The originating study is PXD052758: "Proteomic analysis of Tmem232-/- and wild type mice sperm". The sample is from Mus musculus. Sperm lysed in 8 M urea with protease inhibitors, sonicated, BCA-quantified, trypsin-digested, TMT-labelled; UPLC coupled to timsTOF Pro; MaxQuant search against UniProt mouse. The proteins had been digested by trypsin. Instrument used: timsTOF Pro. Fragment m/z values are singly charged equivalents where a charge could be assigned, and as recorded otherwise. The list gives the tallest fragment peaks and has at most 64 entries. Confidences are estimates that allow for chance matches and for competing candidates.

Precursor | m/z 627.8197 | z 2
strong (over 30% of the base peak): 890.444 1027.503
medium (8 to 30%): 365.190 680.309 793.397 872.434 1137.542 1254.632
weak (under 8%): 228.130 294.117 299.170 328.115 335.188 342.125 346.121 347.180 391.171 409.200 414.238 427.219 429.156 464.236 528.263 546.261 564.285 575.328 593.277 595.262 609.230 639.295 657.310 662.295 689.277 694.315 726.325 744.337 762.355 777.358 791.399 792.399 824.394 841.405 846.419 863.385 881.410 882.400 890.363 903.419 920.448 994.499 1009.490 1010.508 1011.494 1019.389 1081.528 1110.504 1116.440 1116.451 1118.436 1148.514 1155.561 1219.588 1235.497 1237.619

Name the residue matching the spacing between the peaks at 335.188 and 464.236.
Delta = 129.048; match: glutamate (E) (residue mass 129.043).

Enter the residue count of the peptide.
Number of residues: 11.

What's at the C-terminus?
K = lysine.

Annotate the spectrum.
y3+ = 335.188, y4+ = 464.236, y5+ = 593.277, y6+ = 680.309, y7+ = 793.397, y8+ = 890.444, y9+ = 1027.503, y10+ = 1155.561, b2+ = 228.130, b3+ = 365.190, b5+ = 575.328, b7+ = 791.399, b8+ = 920.448, y6-H2O+ = 662.295, y8-H2O+ = 872.434, y9-H2O+ = 1009.490, y10-H2O+ = 1137.542, b3-H2O+ = 347.180, b8-NH3+ = 903.419, b10-NH3++ = 546.261, parent+ = 1254.632, int SEE-H2O = 328.115, int SEE = 346.121, int PLSE = 427.219, int PLSEET = 657.310

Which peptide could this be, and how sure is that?
1. VQHPLSEETSK (99%)

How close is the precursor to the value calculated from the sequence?
From the calculated m/z, 627.8199, an error of -0.3 ppm follows.

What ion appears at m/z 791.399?
mz=791.399; ion=b7+; description=the first 7 residues (VQHPLSE), charge 1+

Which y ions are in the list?
y3, y4, y5, y6, y7, y8, y9 and y10.

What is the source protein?
Fibrous sheath CABYR-binding protein (Fscb, A1EGX6), residues 385 to 395.